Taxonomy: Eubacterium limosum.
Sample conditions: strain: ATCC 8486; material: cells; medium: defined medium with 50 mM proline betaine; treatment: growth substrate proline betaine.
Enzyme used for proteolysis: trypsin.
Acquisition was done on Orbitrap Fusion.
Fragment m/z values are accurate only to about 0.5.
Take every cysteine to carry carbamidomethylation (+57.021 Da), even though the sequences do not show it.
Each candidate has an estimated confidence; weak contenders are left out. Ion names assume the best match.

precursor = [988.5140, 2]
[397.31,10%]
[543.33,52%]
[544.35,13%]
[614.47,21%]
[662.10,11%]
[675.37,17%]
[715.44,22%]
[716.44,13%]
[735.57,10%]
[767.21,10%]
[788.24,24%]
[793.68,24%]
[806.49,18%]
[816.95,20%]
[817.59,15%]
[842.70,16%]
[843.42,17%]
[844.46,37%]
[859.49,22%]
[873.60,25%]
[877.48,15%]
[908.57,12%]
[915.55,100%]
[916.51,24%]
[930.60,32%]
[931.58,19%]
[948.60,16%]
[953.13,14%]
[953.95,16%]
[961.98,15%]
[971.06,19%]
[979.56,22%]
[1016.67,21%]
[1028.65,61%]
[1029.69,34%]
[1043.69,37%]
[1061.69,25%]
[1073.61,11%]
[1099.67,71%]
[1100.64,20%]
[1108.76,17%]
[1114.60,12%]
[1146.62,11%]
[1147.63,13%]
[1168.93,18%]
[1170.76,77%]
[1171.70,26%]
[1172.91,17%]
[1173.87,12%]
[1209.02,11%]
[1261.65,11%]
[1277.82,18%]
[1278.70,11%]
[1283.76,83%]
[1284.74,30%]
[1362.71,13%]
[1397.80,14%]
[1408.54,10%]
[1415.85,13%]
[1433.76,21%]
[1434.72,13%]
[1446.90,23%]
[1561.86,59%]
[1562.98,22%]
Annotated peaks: 543.33 is y(5) | 614.47 is y(6) | 715.44 is y(7) | 844.46 is y(8) | 915.55 is y(9) | 1028.65 is y(10) | 1099.67 is y(11) | 1170.76 is y(12) | 1283.76 is y(13) | 1446.90 is y(14) | 1561.86 is y(15) | 816.95 is y(16) 2+ | 873.60 is y(17) 2+ | 806.49 is b(7) | 877.48 is b(8) | 948.60 is b(9) | 1061.69 is b(10) | 1261.65 is b(12) | 1362.71 is b(13) | 1433.76 is b(14) | 397.31 is b(4)-H2O | 675.37 is b(6)-H2O | 859.49 is b(8)-H2O | 930.60 is b(9)-H2O | 1043.69 is b(10)-H2O | 1114.60 is b(11)-H2O | 1415.85 is b(14)-H2O | 979.56 is precursor-H2O 2+ | 544.35 is y(5) isotope | 716.44 is y(7) isotope | 916.51 is y(9) isotope | 931.58 is b(9)-H2O isotope | 1029.69 is y(10) isotope | 1100.64 is y(11) isotope | 1171.70 is y(12) isotope | 1284.74 is y(13) isotope | 1434.72 is b(14) isotope | 1562.98 is y(15) isotope
Possible identities:
1. ETLAN[Deamidated]YLAAIAETAPEAVK [0.98]
Elemental formula: C88H142N20O31; Backbone bonds with an ion: 13 of 18; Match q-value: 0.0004; Protein match: Pyruvate:ferredoxin oxidoreductase (nifJ, A0AAC9W427); Location: 889-907; Taxon: Eubacterium limosum; Order not shown by the fragments: E1-T2, P15-K19